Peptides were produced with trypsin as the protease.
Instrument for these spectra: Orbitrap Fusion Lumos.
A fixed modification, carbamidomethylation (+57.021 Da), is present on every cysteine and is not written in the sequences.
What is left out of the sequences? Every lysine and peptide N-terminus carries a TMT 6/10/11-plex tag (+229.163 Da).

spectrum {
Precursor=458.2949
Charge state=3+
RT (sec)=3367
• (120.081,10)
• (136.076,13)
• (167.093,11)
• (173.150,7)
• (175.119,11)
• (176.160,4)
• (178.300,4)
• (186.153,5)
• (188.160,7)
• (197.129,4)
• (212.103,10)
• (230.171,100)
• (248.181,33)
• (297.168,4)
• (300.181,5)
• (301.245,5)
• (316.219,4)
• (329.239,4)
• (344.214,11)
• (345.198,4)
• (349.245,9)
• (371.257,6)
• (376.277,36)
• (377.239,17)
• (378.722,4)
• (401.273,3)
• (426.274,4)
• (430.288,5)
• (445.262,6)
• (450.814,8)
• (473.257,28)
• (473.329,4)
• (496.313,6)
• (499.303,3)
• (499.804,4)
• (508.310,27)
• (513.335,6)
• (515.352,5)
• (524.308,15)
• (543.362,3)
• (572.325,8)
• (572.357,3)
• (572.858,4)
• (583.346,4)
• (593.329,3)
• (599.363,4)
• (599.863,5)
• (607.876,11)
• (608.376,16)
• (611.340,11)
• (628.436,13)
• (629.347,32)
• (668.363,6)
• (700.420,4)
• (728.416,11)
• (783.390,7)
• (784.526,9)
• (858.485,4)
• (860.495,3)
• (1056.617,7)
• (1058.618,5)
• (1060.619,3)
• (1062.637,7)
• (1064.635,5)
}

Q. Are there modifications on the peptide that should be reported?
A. No reportable modification.

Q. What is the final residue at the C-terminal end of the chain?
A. Lysine [K].

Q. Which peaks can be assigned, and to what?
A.
y1 376.28
y6²⁺ 450.81
b1 344.21
b2 473.26
b3 572.33
b4 629.35
b5 728.42
b7²⁺ 499.30
y2-NH3 515.35
y3-NH3 628.44
y5-NH3 784.53
b4-H2O 611.34
a1 316.22
a2 445.26
a5 700.42
tag ion 230.17
b7²⁺ isotope 499.80

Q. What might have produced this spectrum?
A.
#1 NEVGVLRK (confidence 99%)

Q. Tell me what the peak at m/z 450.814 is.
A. The peak at m/z 450.814 is y6²⁺: the last 6 residues (VGVLRK), charge 2+.

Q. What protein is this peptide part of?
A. Serine/threonine-protein kinase B-raf (Braf, P28028), residues 485 to 492.

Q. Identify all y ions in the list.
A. y1 and y6.

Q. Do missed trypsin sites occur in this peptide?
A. 1 left uncut: after R7.